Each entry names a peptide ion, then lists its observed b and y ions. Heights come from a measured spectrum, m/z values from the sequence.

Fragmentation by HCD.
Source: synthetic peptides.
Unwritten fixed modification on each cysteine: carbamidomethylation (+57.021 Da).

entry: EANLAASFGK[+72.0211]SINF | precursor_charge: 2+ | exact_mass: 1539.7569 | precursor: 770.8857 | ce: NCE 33
idx	Mass	relative abundance	Ion
1	166.086	302	y1
2	201.087	321	b2
3	280.129	999	y2
4	315.130	833	b3
5	393.213	59	y3
6	428.214	475	b4
7	480.245	70	y4
8	499.251	330	b5
9	570.288	188	b6
10	657.320	92	b7
11	804.389	70	b8
12	861.410	84	b9
13	1061.526	116	b10

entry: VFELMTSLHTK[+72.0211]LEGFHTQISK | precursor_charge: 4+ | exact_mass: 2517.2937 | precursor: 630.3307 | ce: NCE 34
idx	Mass	relative abundance	Ion
1	147.113	524	y1
2	234.145	279	y2
3	247.144	999	b2
4	347.229	128	y3
5	357.201	185	y6++
6	376.187	306	b3
7	459.246	122	y8++
8	475.287	86	y4
9	533.283	143	y13+++
10	576.335	421	y5
11	633.671	315	y16+++
12	677.351	392	y17+++
13	713.394	365	y6
14	715.045	102	y18+++
15	730.891	240	y12++
16	799.420	481	y13++
17	855.962	175	y14++
18	899.478	354	y15++
19	917.484	365	y8
20	950.002	524	y16++
21	1015.522	598	y17++
22	1046.526	289	y9
23	1072.064	256	y18++
24	1159.611	217	y10
25	1359.727	151	y11
26	1460.774	324	y12
27	1597.833	133	y13

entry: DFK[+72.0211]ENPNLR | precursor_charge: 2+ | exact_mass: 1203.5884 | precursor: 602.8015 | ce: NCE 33
idx	Mass	relative abundance	Ion
1	175.119	224	y1
2	263.103	77	b2
3	288.203	93	y2
4	402.246	45	y3
5	463.219	281	b3
6	471.754	68	y7++
7	499.299	575	y4
8	592.261	20	b4
9	613.342	622	y5
10	742.384	999	y6
11	942.500	525	y7